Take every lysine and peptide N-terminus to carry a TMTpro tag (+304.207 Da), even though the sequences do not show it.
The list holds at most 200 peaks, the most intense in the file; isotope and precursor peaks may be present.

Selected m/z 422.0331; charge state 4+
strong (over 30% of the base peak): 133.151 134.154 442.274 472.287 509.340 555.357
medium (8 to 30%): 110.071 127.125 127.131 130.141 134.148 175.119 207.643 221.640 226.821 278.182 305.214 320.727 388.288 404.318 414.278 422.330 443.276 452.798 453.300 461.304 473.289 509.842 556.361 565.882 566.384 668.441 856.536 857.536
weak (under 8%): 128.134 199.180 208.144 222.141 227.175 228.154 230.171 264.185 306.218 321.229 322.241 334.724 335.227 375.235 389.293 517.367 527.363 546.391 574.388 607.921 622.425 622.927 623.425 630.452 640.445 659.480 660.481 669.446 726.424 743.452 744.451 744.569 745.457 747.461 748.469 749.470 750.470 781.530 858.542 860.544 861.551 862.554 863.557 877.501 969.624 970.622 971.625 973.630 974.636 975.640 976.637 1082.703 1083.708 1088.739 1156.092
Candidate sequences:
#1 HLIIKPLSR - 99%
Modifications: only the fixed ones
Monoisotopic mass: 1684.1009 Da
Matched intensity: 71%
Bond coverage: 7 of 8
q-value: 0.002
Measured neutral mass: 1684.103 Da
Residues whose order the peaks leave open: L7-S8
Peak identities: b1+ at 442.274; y4+ at 472.287; y6++ at 509.340; b2+ at 555.357; tag reporter at 134.154; tag reporter at 133.151; tag reporter at 134.148; y6++ M+1 at 509.842; y7++ at 565.882; y5++ at 452.798; whole tag at 305.214; b1++ at 221.640; a1+ at 414.278; tag reporter at 127.125; tag reporter at 130.141; b2++ at 278.182; y7++ M+1 at 566.384; b1+ M+1 at 443.276; y5++ M+1 at 453.300; y4+ M+1 at 473.289; b3+ at 668.441; H immonium at 110.071; tag reporter at 127.131; b2+ M+1 at 556.361; y1+ at 175.119; y8++ M+1 at 622.927; int LI-CO at 199.180; int IK at 546.391; y3+ at 375.235; a2+ at 527.363; y8++ at 622.425; tag reporter at 128.134; b3++ at 334.724; b1++ M+1 at 222.141; int LI at 227.175; b3+ M+1 at 669.446; y8++ M+2 at 623.425; int IIK at 659.480; whole tag M+1 at 306.218; b3++ M+1 at 335.227; a3+ at 640.445; int IIK M+1 at 660.481; b4+ at 781.530

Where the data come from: The digestion used trypsin. Spectrometer: Orbitrap Fusion Lumos.